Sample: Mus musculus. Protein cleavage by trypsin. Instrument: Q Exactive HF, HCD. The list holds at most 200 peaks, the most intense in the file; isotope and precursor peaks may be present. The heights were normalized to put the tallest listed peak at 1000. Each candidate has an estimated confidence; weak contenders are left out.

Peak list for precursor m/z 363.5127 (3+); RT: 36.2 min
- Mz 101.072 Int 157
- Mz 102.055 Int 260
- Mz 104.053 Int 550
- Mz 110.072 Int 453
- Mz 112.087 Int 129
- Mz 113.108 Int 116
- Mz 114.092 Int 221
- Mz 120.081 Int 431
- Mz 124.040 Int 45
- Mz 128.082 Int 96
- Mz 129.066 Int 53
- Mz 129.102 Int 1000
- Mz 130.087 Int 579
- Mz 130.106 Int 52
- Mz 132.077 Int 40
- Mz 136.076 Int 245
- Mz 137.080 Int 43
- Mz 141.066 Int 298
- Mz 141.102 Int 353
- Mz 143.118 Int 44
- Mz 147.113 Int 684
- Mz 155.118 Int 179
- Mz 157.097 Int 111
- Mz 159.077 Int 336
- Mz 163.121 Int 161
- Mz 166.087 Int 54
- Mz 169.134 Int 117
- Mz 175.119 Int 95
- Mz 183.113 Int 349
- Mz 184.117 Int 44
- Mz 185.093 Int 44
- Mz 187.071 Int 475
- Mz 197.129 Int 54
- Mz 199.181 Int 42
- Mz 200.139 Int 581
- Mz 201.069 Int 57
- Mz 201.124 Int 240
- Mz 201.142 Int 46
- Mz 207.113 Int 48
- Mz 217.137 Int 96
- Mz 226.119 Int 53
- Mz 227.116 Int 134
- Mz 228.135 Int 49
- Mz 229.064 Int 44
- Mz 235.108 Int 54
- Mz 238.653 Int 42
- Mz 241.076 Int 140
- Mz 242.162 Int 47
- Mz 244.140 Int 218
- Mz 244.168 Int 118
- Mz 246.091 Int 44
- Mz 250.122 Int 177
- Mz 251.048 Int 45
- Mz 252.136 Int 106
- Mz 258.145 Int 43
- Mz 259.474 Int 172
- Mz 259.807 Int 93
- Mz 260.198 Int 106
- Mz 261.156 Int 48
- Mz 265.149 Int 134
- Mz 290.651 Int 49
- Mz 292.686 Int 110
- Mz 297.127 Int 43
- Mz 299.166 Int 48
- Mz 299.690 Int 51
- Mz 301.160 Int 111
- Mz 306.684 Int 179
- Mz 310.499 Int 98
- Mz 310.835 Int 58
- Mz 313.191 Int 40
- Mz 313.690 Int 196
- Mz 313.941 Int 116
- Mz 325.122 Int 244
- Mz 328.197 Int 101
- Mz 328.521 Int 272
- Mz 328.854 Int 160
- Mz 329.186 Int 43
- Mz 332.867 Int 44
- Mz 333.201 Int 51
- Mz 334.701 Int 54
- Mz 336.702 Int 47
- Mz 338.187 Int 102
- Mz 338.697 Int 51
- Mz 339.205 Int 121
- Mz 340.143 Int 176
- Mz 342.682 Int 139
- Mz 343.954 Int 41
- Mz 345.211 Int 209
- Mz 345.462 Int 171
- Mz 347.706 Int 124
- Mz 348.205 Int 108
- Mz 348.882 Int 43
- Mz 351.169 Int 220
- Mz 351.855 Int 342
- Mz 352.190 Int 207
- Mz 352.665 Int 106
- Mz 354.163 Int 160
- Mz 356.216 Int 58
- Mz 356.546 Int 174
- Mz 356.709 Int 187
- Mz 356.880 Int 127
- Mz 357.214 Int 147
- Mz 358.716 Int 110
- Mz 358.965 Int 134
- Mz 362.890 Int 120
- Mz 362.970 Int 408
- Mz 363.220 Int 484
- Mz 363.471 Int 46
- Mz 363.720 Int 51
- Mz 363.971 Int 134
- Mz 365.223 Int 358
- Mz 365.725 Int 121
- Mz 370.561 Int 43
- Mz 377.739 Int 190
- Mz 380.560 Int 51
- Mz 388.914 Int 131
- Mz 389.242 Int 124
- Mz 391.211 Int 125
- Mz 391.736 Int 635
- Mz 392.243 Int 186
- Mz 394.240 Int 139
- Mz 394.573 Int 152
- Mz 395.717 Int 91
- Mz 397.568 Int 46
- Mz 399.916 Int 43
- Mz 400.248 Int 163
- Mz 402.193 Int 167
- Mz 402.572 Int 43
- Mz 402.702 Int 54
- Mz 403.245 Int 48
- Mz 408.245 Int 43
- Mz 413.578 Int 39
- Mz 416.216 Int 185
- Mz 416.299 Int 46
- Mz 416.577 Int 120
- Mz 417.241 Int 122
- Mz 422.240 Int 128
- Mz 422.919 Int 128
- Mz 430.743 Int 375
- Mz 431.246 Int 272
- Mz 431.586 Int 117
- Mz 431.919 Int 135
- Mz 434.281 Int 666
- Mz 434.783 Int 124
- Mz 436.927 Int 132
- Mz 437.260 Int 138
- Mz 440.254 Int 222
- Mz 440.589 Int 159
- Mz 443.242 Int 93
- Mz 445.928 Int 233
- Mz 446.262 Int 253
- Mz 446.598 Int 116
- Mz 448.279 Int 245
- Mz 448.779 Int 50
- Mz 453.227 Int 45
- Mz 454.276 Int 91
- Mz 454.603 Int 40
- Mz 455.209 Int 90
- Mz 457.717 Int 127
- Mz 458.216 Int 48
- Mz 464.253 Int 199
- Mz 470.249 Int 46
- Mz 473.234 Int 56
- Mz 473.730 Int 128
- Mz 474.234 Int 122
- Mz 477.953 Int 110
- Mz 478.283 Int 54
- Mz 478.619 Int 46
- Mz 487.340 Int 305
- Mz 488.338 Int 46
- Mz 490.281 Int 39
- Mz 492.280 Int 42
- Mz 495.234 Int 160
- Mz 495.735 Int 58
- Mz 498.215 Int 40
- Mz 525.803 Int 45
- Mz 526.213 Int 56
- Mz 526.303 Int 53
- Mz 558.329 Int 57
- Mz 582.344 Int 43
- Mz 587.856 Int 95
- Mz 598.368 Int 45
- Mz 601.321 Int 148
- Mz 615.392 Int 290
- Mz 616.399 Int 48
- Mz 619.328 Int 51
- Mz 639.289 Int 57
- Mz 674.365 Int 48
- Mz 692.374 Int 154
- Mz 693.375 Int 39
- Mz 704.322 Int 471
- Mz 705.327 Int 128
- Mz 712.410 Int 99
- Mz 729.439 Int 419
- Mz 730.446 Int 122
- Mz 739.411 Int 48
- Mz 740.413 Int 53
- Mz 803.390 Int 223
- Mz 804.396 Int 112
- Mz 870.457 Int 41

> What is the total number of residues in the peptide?
A total of 10 residues.

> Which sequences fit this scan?
VGEVCHITCK (confident, 99%)

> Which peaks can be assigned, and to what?
102.06 [imm E]; 110.07 [imm H]; 129.10 [a2]; 130.09 [y1-NH3]; 130.11 [a2 isotope]; 147.11 [y1]; 157.10 [b2]; 250.12 [y2]; 258.15 [a3]; 301.16 [y5++]; 340.14 [internal VCH]; 351.17 [y3]; 352.67 [y6++]; 453.23 [internal VCHI]; 455.21 [internal CHIT]; 457.72 [y8-H2O++]; 458.22 [y8-H2O++ isotope]; 464.25 [y4]; 495.23 [y9++]; 495.74 [y9++ isotope]; 704.32 [y6]; 705.33 [y6 isotope]; 803.39 [y7]; 804.40 [y7 isotope]

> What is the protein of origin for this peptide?
Peptidyl-prolyl cis-trans isomerase FKBP4 (Fkbp4, P30416), residues 99 to 108.